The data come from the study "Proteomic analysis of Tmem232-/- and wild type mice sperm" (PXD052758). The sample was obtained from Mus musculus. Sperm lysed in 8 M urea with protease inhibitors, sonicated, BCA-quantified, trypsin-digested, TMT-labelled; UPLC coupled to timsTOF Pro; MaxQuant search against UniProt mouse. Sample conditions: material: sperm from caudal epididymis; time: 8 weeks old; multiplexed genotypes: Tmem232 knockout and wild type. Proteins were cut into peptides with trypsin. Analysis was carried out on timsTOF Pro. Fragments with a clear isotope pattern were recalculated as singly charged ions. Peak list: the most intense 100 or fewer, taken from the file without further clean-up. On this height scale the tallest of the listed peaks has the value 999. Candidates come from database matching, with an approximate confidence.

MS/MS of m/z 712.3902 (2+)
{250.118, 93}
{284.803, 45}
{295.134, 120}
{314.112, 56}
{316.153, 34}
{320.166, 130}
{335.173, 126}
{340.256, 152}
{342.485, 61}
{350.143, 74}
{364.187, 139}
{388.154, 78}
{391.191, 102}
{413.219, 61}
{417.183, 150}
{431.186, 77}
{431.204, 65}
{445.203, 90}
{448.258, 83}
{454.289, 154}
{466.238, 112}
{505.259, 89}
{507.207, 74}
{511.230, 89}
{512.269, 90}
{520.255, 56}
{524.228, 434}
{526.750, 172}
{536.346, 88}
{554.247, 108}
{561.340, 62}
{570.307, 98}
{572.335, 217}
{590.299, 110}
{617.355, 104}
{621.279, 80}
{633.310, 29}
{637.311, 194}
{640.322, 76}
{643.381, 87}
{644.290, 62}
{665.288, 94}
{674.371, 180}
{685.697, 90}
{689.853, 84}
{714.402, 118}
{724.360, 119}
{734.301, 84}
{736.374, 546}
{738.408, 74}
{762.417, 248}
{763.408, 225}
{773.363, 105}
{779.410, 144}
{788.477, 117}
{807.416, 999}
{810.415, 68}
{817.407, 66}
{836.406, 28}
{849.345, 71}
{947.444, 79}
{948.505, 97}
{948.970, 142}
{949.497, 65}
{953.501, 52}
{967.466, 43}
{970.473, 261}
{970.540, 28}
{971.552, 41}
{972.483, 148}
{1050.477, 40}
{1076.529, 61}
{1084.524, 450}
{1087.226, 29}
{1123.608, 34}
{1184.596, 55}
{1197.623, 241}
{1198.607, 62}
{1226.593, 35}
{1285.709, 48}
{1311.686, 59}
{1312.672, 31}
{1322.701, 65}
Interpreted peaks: y4 (524.23), y5 +L (637.31), y6 +V (736.37), y7 +A (807.42), y8 +Y (970.47), y9 +N (1084.52), y10 +L (1197.62), b3 +ILL (340.26), b5 +NY (617.36), y4-NH3 (507.21), y10-H2O^2 (590.30), int LNY (391.19)
Possible identities:
* ILLNYAVLMSMR - very high, 99%
Modified residues: none
Formula: C64H110N16O16S2
Bonds covered: 7 of 11
Protein: U8 snoRNA-decapping enzyme (Nudt16l2, E9Q9G1)
Species: Mus musculus